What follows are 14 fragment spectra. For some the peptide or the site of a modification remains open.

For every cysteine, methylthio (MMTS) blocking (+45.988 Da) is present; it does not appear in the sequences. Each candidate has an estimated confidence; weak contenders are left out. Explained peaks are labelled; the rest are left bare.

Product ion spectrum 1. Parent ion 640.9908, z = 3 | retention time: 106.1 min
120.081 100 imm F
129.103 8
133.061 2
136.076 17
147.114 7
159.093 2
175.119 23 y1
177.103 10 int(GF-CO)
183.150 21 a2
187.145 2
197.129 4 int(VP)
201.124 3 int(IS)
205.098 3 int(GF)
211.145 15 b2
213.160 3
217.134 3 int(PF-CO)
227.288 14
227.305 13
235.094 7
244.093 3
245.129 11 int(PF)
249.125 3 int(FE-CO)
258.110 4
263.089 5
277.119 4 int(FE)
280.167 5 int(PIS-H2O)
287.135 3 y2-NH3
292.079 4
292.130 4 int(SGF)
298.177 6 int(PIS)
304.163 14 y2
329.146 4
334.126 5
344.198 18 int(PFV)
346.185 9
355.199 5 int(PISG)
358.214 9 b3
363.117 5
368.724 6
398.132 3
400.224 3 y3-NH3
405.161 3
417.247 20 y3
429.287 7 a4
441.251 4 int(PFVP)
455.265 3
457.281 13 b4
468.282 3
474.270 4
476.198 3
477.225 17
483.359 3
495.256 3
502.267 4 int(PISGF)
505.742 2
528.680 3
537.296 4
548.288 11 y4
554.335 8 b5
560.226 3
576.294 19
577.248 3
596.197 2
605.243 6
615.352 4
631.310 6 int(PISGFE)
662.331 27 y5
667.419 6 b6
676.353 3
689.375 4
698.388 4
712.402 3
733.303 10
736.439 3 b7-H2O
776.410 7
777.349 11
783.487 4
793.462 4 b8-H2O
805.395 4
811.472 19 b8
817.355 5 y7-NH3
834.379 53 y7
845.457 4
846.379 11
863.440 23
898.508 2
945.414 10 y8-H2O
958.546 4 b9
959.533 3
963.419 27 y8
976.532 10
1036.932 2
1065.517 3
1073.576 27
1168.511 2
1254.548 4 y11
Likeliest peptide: IPFVPISGFEGDNMIER
Reliability: confident
Modified residues: none
Backbone bonds with an ion: 13 of 16

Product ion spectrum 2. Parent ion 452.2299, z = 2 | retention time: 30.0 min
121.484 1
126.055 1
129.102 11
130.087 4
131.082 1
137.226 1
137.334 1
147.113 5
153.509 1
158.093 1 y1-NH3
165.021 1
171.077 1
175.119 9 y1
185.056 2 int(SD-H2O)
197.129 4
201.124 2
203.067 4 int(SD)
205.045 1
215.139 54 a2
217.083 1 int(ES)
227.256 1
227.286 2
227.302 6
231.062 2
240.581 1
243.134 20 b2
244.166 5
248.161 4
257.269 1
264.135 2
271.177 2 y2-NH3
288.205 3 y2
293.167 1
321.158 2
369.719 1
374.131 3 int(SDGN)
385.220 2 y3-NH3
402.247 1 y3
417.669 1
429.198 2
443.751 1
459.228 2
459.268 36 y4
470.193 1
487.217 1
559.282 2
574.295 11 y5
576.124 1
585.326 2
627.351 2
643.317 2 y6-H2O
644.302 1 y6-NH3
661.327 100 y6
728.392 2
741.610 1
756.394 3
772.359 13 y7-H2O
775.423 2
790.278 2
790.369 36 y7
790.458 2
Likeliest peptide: LESDGNLR
Reliability: possible
Runners-up: LESDGNIR, possible
Mass alone cannot separate the I and L versions.

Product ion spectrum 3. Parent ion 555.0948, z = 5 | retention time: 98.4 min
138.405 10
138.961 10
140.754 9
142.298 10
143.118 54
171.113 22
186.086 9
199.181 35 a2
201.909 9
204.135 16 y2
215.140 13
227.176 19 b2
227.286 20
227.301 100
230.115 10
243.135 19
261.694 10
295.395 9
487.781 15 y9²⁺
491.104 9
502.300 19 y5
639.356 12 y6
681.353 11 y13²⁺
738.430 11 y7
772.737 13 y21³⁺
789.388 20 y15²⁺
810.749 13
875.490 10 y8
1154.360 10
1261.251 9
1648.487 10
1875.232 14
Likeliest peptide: LLTQFLEHLVSEGSQDVHVHNALGK
Reliability: probable
Modified residues: none
Backbone bonds with an ion: 10 of 24

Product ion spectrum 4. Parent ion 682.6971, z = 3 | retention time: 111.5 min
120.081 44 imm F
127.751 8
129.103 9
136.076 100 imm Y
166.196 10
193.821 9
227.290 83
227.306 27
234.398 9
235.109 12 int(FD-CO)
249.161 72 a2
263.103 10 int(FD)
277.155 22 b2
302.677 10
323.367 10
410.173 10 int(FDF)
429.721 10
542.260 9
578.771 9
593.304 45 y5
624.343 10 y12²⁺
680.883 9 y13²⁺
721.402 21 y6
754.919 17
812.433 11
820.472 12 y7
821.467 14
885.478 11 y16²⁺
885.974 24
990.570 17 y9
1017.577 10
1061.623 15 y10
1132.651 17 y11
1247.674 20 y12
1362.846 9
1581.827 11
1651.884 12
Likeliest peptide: YLFDFIDAAGLVKPGTYR
Reliability: confident
Modified residues: none
Backbone bonds with an ion: 9 of 17

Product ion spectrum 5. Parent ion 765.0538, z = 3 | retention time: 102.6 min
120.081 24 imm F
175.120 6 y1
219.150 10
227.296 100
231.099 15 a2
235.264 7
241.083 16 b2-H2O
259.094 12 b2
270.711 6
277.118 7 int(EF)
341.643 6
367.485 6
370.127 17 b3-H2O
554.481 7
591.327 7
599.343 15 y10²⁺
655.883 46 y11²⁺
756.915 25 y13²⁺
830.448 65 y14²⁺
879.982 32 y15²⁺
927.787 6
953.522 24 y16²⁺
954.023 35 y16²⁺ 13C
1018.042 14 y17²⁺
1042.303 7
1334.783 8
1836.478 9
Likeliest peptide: EEEFVFSDIPERPVPSLFR
Reliability: probable
Modified residues: none
Backbone bonds with an ion: 8 of 18

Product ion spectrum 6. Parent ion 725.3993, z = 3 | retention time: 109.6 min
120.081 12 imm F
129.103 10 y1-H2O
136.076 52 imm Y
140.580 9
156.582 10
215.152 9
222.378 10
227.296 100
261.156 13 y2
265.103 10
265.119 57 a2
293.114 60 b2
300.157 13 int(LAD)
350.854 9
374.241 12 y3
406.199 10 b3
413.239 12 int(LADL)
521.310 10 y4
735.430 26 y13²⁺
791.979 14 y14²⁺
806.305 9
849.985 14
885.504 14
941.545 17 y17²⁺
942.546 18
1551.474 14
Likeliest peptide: YELADLPSDARPLLVFINK
Reliability: probable
Modified residues: none
Backbone bonds with an ion: 7 of 18

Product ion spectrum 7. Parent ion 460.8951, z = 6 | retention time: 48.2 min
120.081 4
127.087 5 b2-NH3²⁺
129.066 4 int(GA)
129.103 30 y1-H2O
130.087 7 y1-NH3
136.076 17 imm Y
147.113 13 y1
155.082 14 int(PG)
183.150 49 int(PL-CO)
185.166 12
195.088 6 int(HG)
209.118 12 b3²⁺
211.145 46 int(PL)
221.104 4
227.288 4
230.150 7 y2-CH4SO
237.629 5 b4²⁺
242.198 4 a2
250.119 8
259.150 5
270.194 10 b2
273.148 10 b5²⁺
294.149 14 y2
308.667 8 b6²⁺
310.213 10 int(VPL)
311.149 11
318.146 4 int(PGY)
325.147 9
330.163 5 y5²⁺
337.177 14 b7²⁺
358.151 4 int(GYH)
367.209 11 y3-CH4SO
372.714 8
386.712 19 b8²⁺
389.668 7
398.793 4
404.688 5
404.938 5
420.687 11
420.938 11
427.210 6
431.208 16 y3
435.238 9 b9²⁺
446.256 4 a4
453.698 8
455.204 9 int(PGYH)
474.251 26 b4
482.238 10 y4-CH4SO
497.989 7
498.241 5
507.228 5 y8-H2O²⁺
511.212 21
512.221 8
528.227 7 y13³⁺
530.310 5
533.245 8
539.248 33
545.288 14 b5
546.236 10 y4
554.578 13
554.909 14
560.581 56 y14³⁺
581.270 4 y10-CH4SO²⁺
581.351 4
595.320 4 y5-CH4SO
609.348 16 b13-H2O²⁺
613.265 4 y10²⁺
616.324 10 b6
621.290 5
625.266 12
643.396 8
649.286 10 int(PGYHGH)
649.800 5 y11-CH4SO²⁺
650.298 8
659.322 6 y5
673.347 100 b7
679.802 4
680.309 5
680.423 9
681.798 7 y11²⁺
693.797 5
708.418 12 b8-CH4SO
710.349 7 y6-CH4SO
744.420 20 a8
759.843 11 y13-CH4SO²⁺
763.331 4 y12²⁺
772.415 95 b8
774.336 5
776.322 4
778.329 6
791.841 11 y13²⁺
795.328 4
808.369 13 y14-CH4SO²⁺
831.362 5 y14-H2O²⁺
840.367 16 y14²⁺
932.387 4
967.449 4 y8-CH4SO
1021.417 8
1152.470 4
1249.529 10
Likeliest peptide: RIM(ox)GAAGVPLVPGYHGHEQDIDHM(ox)K
Reliability: confident
Modified residues: oxidation on M3 and oxidation on M24
Backbone bonds with an ion: 18 of 24

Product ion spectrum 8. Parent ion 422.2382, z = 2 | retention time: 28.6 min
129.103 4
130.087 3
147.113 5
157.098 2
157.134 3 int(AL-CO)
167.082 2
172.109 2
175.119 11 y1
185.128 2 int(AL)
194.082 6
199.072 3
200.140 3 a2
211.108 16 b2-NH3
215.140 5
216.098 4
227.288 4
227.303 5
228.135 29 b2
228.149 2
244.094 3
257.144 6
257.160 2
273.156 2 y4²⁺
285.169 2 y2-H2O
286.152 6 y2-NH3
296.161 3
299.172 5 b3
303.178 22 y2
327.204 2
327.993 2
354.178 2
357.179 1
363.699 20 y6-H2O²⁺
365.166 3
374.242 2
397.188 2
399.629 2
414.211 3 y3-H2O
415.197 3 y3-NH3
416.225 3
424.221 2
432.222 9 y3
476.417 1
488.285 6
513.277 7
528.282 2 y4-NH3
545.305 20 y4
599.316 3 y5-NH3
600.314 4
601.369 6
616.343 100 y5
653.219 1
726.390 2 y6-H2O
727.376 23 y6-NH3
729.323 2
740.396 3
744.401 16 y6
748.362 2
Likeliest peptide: VQALEQR
Reliability: confident
Modified residues: none
Backbone bonds with an ion: 6 of 6

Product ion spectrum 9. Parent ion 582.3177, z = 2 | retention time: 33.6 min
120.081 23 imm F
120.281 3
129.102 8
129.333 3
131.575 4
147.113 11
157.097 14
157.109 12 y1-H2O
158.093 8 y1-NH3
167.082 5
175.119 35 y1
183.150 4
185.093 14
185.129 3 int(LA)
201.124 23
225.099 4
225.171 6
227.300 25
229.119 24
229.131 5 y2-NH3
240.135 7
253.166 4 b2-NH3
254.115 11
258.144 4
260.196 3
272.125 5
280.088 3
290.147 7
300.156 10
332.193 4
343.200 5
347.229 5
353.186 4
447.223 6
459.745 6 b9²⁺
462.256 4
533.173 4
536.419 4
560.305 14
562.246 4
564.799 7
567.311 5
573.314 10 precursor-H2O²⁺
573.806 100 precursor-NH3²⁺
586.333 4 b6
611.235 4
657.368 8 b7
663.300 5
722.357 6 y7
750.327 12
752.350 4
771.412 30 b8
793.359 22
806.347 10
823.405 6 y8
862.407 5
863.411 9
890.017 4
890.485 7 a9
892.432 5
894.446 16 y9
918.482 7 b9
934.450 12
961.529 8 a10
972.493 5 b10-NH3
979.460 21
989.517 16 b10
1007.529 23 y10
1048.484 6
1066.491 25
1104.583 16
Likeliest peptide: RLATSGANFAR
Reliability: confident
Modified residues: none
Backbone bonds with an ion: 9 of 10

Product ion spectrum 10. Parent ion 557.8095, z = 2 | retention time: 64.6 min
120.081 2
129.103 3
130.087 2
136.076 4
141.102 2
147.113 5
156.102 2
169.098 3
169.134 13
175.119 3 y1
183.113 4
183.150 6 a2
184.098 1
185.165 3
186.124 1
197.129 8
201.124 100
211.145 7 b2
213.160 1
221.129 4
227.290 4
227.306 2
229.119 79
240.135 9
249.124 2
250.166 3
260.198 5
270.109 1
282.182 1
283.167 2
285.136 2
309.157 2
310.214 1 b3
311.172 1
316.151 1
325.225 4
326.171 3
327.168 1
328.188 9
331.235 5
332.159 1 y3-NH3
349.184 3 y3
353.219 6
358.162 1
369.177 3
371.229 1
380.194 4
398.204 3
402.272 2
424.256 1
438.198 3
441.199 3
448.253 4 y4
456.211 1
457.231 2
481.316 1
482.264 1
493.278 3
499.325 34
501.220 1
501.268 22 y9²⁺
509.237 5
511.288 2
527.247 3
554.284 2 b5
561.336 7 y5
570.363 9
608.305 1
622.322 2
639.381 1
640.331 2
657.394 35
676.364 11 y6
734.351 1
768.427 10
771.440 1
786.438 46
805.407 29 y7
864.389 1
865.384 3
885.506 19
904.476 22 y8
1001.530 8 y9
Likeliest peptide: LPVEDIVSSR
Reliability: confident
Modified residues: none
Backbone bonds with an ion: 8 of 9

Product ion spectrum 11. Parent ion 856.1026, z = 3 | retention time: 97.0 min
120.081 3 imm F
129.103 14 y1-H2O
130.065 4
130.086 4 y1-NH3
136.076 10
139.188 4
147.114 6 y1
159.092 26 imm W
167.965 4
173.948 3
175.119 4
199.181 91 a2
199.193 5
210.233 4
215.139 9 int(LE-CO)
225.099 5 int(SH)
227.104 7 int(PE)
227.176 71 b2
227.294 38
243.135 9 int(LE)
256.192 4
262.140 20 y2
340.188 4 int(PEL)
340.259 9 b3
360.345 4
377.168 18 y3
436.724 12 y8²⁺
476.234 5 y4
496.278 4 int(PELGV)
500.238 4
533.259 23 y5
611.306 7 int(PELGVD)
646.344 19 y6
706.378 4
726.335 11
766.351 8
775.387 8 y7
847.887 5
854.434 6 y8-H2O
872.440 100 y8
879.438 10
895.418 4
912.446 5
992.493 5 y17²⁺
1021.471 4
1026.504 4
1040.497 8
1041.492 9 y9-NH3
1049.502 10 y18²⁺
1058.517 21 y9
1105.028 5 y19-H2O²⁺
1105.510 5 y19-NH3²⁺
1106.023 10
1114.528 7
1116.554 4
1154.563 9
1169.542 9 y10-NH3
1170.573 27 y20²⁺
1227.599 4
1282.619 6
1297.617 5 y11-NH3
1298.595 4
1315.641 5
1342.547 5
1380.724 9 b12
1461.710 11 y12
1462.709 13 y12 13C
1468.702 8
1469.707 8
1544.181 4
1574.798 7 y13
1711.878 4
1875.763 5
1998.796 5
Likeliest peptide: ILLENGQSHLFQQWPELGVDDK
Reliability: confident
Modified residues: none
Backbone bonds with an ion: 16 of 21

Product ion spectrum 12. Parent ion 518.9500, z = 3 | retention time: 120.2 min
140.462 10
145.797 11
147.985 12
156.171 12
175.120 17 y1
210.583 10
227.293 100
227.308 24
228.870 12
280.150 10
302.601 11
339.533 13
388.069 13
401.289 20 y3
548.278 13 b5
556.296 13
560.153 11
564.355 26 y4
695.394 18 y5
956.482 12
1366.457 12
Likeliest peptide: VTAFEIAQMYILR
Reliability: probable
Modified residues: none
Backbone bonds with an ion: 5 of 12

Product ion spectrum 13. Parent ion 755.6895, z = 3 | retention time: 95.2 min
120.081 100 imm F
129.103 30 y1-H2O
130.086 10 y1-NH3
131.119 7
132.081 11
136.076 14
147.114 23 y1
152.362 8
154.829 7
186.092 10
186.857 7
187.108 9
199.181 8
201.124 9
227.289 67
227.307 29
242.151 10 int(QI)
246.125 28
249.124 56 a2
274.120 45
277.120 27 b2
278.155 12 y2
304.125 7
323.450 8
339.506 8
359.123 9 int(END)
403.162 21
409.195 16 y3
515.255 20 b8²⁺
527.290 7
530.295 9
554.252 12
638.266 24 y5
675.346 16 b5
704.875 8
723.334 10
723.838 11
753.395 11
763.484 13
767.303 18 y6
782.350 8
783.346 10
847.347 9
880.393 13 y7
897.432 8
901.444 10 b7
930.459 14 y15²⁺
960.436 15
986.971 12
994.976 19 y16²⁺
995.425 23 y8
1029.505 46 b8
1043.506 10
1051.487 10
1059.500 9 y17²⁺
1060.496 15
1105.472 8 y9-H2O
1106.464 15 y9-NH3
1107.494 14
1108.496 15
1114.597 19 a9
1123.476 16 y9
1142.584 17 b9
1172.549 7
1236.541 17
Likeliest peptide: FEELRPEQIQDLENDMMK
Reliability: confident
Modified residues: none
Backbone bonds with an ion: 14 of 17

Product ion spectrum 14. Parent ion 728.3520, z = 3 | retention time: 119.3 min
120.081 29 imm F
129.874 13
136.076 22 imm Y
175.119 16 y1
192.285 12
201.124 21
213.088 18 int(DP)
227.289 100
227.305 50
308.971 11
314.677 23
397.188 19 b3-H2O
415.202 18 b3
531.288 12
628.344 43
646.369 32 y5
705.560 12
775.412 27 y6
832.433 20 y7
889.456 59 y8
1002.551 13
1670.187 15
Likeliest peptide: EWVLYYDPDIGGEPLNFR
Reliability: probable
Modified residues: none
Backbone bonds with an ion: 6 of 17

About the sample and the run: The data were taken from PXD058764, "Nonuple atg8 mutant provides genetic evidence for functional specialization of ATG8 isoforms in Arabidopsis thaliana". The sample was prepared from Arabidopsis thaliana. Seedlings in ½ MS or nitrogen-free ½ MS overnight, 50 µM biotin 1 h; streptavidin pull-down, on-bead trypsin digestion; nanoLC C18 120 min gradient, Orbitrap Exploris 480 DDA with FAIMS (CV −45/−60/−75 V). Sample details: strain: Col-0; material: seedlings, 7-day-old; extract: streptavidin pull-down of biotinylated proteins, on-bead trypsin digest. The digesting enzyme was trypsin. Spectra from Orbitrap Exploris 480, fragmentation method HCD.